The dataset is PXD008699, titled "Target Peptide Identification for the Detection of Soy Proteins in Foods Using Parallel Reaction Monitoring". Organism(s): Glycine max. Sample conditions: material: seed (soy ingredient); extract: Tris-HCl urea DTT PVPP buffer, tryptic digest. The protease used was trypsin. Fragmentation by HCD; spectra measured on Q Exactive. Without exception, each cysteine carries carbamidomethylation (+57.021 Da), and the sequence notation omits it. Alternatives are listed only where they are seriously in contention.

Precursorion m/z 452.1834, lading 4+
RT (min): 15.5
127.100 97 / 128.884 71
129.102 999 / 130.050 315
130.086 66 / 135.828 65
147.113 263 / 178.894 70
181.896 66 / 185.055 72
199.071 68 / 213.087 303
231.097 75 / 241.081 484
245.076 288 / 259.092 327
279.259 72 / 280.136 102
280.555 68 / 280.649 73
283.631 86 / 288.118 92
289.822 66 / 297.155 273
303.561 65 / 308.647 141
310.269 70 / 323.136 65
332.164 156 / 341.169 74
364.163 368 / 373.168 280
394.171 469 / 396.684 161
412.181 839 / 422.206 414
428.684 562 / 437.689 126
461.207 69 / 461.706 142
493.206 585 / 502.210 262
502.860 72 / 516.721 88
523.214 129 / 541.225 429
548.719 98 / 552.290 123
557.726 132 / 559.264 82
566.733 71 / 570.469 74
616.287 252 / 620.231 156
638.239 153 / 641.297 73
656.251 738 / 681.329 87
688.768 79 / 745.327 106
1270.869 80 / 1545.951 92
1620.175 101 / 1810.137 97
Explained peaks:
- 147.113: y1
- 422.206: y3
- 559.264: y4
- 280.136: y4++
- 616.287: y5
- 308.647: y5++
- 745.327: y6
- 373.168: y6++
- 437.689: y7++
- 502.210: y8++
- 566.733: y9++
- 688.768: y11++
- 129.102: y1-H2O
- 130.086: y1-NH3
- 552.290: y5-CH4SO
- 681.329: y6-CH4SO
- 341.169: y6-CH4SO++
- 364.163: y6-H2O++
- 428.684: y7-H2O++
- 493.206: y8-H2O++
- 557.726: y9-H2O++
- 297.155: b3-H2O
- 412.181: b4-H2O
- 541.225: b5-H2O
- 656.251: b6-H2O
- 231.097: int EE-CO
- 241.081: int EE-H2O
- 245.076: int DE
- 259.092: int EE
Candidate sequences:
1. EGKDEDEEEEGHM(+15.99)QK	almost certain, 99%
Mods: oxidation on M13; Mass error: -0.7 ppm; Explained intensity: 68%; Bond coverage: 9 of 14; Precursor neutral mass: 1804.704 Da; Termini: one end was not made by the enzyme; Residues the ladder does not order: E1-D4, E5-D6, M13-Q14